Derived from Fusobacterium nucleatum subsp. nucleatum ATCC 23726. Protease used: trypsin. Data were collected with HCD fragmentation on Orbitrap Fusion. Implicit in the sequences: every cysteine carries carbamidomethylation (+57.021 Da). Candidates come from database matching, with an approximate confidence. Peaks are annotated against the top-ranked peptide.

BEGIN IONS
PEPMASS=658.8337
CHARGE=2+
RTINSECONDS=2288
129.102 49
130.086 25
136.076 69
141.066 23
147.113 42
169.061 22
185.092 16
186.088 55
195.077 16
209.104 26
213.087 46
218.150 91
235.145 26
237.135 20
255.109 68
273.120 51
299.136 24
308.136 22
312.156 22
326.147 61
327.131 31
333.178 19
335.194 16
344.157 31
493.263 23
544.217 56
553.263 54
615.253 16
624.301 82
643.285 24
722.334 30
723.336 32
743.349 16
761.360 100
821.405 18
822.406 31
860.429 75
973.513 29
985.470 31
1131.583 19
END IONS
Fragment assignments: 147.113 (y1 +K), 218.150 (y2 +A), 333.178 (y3 +D), 553.263 (y5 +GY), 624.301 (y6 +A), 761.360 (y7 +H), 860.429 (y8 +V), 973.513 (y9 +I), 1131.583 (y11 +SA), 186.088 (b2 +AN), 273.120 (b3 +S), 344.157 (b4 +A), 129.102 (y1-H2O), 130.086 (y1-NH3), 743.349 (y7-H2O), 169.061 (b2-NH3), 255.109 (b3-H2O), 326.147 (b4-H2O), 327.131 (b4-NH3), 209.104 (internal HA), 237.135 (internal VH), 136.076 (immonium Y)
Call: ANSAIVHAGYDAK
Estimated probability: 99%
PTMs: none; Molecular formula: C57H89N17O19; Monoisotopic mass: 1315.6521 Da; Explained intensity: 69%; Cleavages seen: 10 of 12; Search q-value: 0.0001; Protein match: FAD dependent oxidoreductase (glpO, D5RC44); Taxon: Fusobacterium nucleatum; Measured neutral mass: 1315.653 Da; Stretches of unproven order: A1-N2, G9-Y10
Probably mixed in: ETVYVNDGTTSK/2 at m/z 657.32, with 335.194 (y3), 493.263 (y5), 722.334 (y7), 821.405 (y8)